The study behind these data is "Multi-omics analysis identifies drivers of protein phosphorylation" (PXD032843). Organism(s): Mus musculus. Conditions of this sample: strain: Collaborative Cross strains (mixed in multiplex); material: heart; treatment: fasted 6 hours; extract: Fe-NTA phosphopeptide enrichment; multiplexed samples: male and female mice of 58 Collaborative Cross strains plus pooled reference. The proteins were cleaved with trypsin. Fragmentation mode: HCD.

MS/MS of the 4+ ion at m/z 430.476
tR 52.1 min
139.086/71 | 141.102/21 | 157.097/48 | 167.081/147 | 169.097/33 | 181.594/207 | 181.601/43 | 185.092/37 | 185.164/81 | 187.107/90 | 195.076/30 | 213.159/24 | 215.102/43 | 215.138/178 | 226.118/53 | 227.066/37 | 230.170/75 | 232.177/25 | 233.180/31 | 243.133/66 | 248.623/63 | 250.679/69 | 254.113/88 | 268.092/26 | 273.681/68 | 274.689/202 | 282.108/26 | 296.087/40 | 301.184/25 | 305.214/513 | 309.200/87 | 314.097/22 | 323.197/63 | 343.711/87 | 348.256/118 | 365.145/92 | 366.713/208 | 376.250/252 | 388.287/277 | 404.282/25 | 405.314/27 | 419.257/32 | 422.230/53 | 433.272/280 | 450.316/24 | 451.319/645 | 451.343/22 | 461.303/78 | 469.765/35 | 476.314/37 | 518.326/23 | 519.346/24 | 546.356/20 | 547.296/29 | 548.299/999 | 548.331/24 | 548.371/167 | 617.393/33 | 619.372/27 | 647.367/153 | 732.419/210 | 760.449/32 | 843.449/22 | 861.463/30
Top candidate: [+304.2071]-AGDVLEDS[+79.9663]PK[+304.2071]
Chance of being right: 99%
Mods: a TMTpro tag on the N-terminus, phosphorylation on S8 and a TMTpro tag on K10
Calculated mass: 1717.8785 Da
Backbone bonds with an ion: 7 of 9
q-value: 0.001
Protein match: Hepatoma-derived growth factor (Hdgf, P51859)
Residues: 158-167
Observed mass: 1717.875 Da
Stretches of unproven order: E6-S8
Fragment ions:
y1+ 451.319
y2+ 548.371
y2++ 274.689
b1+ 376.250
b2+ 433.272
b3+ 548.299
b4+ 647.367
b5+ 760.449
y3-H3PO4+ 617.393
y3-H3PO4++ 309.200
y4-H3PO4+ 732.419
y4-H3PO4++ 366.713
y5-H3PO4+ 861.463
a1+ 348.256
a4+ 619.372
int VL-CO 185.164
int DV-CO 187.107
int VL 213.159
int DV 215.102
int LE-CO 215.138
int LE 243.133
tag ion 305.214